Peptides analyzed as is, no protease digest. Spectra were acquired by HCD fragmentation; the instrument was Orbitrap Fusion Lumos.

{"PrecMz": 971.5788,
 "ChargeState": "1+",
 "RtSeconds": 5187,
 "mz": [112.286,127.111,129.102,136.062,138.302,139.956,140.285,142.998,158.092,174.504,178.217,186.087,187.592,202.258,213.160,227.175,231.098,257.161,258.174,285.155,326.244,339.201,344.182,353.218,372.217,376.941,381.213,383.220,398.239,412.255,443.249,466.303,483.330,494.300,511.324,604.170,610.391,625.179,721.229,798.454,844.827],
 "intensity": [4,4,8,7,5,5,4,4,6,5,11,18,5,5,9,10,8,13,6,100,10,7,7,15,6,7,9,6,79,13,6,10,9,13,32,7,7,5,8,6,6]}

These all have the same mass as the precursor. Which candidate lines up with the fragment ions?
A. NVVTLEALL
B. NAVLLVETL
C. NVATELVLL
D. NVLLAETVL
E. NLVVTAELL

B
Totals of matched b and y ions: 0 for A, 5 for B, 1 for C, 1 for D and 0 for E.

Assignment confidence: very strong
Explained peaks: 158.09 [a2] | 186.09 [b2] | 213.16 [internal VL] | 227.18 [internal LL] | 231.10 [internal ET] | 257.16 [a3] | 285.16 [b3] | 326.24 [internal VLL] | 344.18 [y3-H2O] | 381.21 [b4-NH3] | 398.24 [b4] | 443.25 [y4-H2O] | 483.33 [a5] | 494.30 [b5-NH3] | 511.32 [b5] | 610.39 [b6]